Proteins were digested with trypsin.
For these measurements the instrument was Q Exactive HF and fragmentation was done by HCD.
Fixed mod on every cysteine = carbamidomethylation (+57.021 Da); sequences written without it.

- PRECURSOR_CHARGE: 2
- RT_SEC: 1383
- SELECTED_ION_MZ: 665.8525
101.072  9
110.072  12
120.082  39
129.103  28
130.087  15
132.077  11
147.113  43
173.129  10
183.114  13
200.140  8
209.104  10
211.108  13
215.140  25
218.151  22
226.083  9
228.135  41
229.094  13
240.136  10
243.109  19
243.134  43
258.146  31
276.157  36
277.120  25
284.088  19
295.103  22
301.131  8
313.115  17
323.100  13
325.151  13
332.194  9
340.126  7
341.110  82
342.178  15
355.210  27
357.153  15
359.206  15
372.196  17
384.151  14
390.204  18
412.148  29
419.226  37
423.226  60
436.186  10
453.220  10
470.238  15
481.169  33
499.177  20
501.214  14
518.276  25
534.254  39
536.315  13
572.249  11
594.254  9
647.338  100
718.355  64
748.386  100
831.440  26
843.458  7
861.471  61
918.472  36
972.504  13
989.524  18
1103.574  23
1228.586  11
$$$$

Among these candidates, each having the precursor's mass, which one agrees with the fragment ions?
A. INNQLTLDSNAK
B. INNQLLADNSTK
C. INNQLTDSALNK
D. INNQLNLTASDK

A

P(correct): 0.99
Peak assignments: 748.386 y7, 647.338 y6, 861.471 y8, 147.113 y1, 228.135 b2, 534.254 y5, 419.226 y4, 129.103 y1-H2O, 1103.574 y10, 218.151 y2, 989.524 y9, 342.178 b3, 130.087 y1-NH3, 470.238 b4, 357.153 int. NNQ, 972.504 y9-NH3, 325.151 b3-NH3, 211.108 b2-NH3, 332.194 y3, 101.072 imm. Q, 200.140 a2, 843.458 y8-H2O